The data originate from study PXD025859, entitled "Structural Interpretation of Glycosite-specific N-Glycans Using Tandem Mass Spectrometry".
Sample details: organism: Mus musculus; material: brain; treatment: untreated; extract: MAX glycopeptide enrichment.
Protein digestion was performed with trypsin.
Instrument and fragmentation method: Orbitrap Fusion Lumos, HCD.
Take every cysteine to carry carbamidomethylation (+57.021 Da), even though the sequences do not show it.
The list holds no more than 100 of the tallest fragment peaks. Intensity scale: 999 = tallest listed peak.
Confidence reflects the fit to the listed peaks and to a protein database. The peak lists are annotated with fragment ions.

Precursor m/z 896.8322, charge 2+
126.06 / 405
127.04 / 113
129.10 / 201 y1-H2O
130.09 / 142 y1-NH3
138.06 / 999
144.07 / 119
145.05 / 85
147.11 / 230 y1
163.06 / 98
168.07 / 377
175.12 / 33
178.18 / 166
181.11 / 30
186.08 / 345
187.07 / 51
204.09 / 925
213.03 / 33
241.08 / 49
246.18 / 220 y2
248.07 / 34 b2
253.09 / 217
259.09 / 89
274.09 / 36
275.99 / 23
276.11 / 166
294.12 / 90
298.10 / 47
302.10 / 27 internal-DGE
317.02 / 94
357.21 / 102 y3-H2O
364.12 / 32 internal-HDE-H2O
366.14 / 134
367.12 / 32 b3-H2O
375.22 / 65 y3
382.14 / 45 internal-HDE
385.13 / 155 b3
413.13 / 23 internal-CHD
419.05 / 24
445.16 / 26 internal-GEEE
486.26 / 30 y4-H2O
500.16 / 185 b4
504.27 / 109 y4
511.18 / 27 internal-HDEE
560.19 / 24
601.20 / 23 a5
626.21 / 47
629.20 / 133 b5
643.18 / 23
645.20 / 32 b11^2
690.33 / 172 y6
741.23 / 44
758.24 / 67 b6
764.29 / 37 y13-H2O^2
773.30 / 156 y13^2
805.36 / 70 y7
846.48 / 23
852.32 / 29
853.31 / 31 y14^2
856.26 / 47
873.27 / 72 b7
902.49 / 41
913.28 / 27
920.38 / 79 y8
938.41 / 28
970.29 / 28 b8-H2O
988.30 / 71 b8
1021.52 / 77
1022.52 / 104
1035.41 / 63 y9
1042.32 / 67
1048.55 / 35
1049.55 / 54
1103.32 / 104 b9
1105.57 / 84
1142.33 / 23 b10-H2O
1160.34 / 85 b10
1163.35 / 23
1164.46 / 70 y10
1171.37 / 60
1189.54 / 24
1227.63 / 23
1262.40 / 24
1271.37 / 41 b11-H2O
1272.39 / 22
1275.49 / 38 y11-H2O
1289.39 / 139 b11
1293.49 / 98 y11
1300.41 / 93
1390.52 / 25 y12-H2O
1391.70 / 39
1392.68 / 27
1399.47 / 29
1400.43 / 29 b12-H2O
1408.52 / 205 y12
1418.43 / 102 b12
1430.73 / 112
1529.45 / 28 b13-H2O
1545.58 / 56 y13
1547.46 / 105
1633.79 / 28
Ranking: {"SCHDEEDDDGEEEVK": "firm, 99%"}
Modified residues: only the fixed ones; Explained intensity: 38%; Bond coverage: 14 of 14; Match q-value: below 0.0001; Stretches of unproven order: none